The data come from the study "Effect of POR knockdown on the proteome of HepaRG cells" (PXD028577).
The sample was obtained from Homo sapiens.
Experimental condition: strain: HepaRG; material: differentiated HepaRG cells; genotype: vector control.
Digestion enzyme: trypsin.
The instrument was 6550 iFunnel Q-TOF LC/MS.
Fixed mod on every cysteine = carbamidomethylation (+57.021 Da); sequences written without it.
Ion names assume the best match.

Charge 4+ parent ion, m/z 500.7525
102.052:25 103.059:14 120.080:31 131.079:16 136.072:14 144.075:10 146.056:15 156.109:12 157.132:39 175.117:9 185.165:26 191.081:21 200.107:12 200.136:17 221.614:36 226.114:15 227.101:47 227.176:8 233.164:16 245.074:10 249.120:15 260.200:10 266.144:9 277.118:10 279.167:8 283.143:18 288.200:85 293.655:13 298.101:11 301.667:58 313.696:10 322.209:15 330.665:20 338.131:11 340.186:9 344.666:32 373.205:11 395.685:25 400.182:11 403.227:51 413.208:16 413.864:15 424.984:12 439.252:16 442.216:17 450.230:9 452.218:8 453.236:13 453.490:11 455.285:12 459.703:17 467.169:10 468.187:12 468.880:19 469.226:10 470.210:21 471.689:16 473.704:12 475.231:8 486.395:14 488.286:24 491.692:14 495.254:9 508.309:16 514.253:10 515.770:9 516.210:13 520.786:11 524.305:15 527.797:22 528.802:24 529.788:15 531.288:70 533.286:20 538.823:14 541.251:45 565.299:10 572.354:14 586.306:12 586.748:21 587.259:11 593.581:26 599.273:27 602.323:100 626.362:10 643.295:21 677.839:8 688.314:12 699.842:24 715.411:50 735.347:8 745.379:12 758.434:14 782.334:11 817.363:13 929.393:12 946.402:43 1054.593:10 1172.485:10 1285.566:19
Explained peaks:
175.117: y1 +R
288.200: y2 +I
403.227: y3 +D
531.288: y4 +Q
266.144: y4 2+
602.323: y5 +A
301.667: y5 2+
715.411: y6 +L
1054.593: y9 +PEL
527.797: y9 2+
470.210: b5
541.251: b6 +A
688.314: b7 +F
344.666: b7 2+
817.363: b8 +E
946.402: b9 +E
473.704: b9 2+
1172.485: b11 +PE
586.748: b11 2+
1285.566: b12 +L
643.295: b12 2+
699.842: b13 2+ +L
735.347: b14 2+ +A
514.253: y4-NH3
400.182: b8-H2O 2+
442.216: a5
227.101: int. EP
227.176: int. LL
277.118: int. FE
340.186: int. PEL
469.226: int. EPEL
524.305: int. PELLA
120.080: immonium F
Leading candidate: GGHFAAFEEPELLAQDIR, 0.99
Calculated monoisotopic mass: 1998.9799 Da
Backbone bonds with an ion: 12 of 17
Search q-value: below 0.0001
Protein match: Epoxide hydrolase 1 (EPHX1, P07099)
Organism: Homo sapiens